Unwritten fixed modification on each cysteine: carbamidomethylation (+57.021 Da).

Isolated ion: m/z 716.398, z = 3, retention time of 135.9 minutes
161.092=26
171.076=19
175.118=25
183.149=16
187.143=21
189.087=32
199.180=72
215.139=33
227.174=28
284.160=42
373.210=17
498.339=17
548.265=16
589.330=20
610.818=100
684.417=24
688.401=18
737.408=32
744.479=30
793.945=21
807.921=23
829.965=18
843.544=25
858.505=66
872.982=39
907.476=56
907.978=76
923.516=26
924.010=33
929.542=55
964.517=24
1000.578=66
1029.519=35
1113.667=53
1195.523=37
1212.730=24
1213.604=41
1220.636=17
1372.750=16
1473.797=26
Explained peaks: 161.09 is a2, 171.08 is b2-H2O, 187.14 is TL-CO internal, 189.09 is b2, 215.14 is TL internal, 284.16 is b3-H2O, 373.21 is LTSA internal, 589.33 is y6, 688.40 is y7, 737.41 is y15²⁺, 793.95 is y16²⁺, 858.51 is y9, 872.98 is y18²⁺, 923.52 is y19²⁺, 924.01 is y19²⁺ 13C, 929.54 is y10, 1000.58 is y11, 1113.67 is y12, 1212.73 is y13, 1372.75 is y14, 1473.80 is y15
Proposed sequence: STLTSAITCVLAAGLVEGGKAK
Confidence: 0.99
Modified residues: only the fixed ones | Molecular formula: C92H163N25O31S | Share of listed intensity explained: 50% | Bond coverage: 13 of 21

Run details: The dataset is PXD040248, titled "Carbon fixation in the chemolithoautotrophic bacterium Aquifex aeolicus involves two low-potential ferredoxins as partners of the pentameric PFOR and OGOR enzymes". Sample source (organism): Aquifex aeolicus. The sample: strain: VF5; material: cells; medium: SME mineral medium with H2/CO2 and thiosulfate; time: late exponential phase; extract: soluble fraction. Digested with trypsin. MS/MS on Q Exactive, fragmentation by HCD.